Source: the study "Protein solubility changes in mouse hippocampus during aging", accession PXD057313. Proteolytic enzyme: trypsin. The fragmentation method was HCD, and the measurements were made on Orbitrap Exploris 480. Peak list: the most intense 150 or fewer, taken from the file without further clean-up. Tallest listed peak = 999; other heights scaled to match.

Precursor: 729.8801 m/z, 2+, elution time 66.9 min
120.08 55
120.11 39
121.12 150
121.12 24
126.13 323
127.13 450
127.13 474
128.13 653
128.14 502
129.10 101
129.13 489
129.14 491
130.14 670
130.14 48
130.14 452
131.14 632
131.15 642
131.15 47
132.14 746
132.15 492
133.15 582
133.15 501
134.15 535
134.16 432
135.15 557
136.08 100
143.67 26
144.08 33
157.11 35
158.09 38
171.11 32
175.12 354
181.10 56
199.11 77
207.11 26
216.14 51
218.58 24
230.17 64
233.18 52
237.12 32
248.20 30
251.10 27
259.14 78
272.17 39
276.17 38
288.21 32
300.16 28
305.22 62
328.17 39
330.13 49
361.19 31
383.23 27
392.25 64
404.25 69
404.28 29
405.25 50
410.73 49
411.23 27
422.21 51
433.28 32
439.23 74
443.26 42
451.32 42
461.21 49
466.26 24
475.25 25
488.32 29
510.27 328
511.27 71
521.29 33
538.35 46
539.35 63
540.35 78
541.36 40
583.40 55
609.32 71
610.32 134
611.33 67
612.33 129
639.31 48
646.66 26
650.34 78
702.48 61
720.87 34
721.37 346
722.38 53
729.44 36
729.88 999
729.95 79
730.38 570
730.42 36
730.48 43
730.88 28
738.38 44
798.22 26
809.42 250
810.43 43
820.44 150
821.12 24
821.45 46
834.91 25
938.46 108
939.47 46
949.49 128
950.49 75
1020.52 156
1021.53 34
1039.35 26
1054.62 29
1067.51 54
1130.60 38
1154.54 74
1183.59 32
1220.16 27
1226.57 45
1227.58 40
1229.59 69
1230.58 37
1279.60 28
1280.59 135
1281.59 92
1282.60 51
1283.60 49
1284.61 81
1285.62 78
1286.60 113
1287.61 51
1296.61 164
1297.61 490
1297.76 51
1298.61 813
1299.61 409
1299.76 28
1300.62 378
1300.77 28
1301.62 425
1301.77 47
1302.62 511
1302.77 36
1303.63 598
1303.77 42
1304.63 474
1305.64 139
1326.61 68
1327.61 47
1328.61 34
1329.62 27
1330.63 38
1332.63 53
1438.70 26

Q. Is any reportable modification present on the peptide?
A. Yes, specifically a TMTpro tag on the N-terminus.

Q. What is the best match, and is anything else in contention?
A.
1. (+304.21)-SEEAVEAYTR (prob. 99%)

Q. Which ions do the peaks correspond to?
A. 126.13 tag reporter, 127.13 tag reporter, 127.13 tag reporter, 128.13 tag reporter, 128.14 tag reporter, 129.13 tag reporter, 129.14 tag reporter, 130.14 tag reporter, 130.14 tag reporter, 130.14 tag reporter, 131.14 tag reporter, 131.15 tag reporter, 131.15 tag reporter, 132.14 tag reporter, 132.15 tag reporter, 133.15 tag reporter, 133.15 tag reporter, 134.15 tag reporter, 134.16 tag reporter, 135.15 tag reporter, 136.08 immonium Y, 157.11 y1-18, 158.09 y1-17, 175.12 y1, 259.14 y2-17, 276.17 y2, 300.16 internal-EAV, 305.22 whole tag, 330.13 internal-EEA, 392.25 b1, 422.21 y3-17, 439.23 y3, 510.27 y4, 511.27 y4 iso1, 521.29 b2, 639.31 y5, 650.34 b3, 720.87 parent-18^2+, 721.37 b4, 722.38 b4 iso1, 729.88 parent^2+, 730.38 parent^2+ iso1, 730.88 parent^2+ iso2, 738.38 y6, 809.42 y7, 810.43 y7 iso1, 820.44 b5, 821.45 b5 iso1, 938.46 y8, 939.47 y8 iso1, 949.49 b6, 950.49 b6 iso1, 1020.52 b7, 1021.53 b7 iso1, 1067.51 y9, 1183.59 b8

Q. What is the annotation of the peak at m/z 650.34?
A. The ion b3 gives the peak at m/z 650.34; it corresponds to the first 3 residues (SEE), charge 1+.

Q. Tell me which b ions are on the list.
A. b1, b2, b3, b4, b5, b6, b7 and b8.

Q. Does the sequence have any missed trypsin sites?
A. None.